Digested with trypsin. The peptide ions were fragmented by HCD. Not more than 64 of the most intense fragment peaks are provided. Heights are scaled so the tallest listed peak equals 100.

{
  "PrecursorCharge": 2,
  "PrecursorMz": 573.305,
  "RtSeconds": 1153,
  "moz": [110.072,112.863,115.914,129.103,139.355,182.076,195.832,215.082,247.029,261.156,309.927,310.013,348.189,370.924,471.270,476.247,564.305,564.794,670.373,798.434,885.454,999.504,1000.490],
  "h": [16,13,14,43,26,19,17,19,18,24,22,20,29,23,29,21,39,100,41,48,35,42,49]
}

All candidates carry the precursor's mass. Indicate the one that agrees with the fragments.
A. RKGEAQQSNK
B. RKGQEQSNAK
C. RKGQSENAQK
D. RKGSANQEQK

A, that is, RKGEAQQSNK. The b and y ion matches total 8 for A, 1 for B, 1 for C and 1 for D.

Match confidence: near certain
Peak identities: 261.156 -> y2; 348.189 -> y3; 476.247 -> y4; 471.270 -> b4; 670.373 -> b6; 798.434 -> b7; 885.454 -> b8; 999.504 -> b9; 129.103 -> y1-18; 564.305 -> prec-18^2; 564.794 -> prec-17^2